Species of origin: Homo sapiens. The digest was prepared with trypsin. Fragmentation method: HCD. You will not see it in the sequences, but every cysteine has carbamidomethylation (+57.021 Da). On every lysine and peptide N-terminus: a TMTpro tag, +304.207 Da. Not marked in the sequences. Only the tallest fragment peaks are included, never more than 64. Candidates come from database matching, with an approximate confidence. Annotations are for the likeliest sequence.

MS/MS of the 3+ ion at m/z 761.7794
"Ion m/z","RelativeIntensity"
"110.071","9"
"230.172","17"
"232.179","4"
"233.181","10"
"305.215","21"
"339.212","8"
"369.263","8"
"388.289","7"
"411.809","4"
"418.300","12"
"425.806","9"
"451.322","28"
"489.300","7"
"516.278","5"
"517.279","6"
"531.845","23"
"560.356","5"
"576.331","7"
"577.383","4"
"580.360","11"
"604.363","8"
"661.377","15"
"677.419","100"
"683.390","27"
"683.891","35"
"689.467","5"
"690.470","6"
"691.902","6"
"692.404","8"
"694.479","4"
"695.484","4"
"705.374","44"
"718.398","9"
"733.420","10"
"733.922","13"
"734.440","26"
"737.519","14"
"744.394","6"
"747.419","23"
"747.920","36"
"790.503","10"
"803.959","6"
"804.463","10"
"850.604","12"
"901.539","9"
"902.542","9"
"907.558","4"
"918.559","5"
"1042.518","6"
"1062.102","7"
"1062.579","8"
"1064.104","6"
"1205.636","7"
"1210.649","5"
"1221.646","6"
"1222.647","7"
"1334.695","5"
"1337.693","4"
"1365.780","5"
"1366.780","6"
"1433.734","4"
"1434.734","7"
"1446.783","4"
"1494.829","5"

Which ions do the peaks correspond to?
m/z 677.419: y3
m/z 747.920: b8(2+)+i
m/z 683.891: b7(2+)+i
m/z 451.322: y1
m/z 683.390: b7(2+)
m/z 747.419: b8(2+)
m/z 531.845: b4(2+)
m/z 305.215: cleaved tag
m/z 737.519: b1
m/z 850.604: b2
m/z 580.360: y2
m/z 790.503: y4
m/z 804.463: b9(2+)+i
m/z 902.542: y5-NH3+i
m/z 901.539: y5-NH3
m/z 425.806: b2(2+)
m/z 339.212: y3(2+)
m/z 369.263: b1(2+)
m/z 1222.647: y8+i
m/z 1366.780: b7+i
m/z 1221.646: y8
m/z 803.959: b9(2+)
m/z 560.356: b5(2+)
m/z 1365.780: b7
m/z 516.278: y11(3+)
m/z 918.559: y5
m/z 1433.734: y10

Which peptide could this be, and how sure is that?
KLPDGMDQLPEK - secure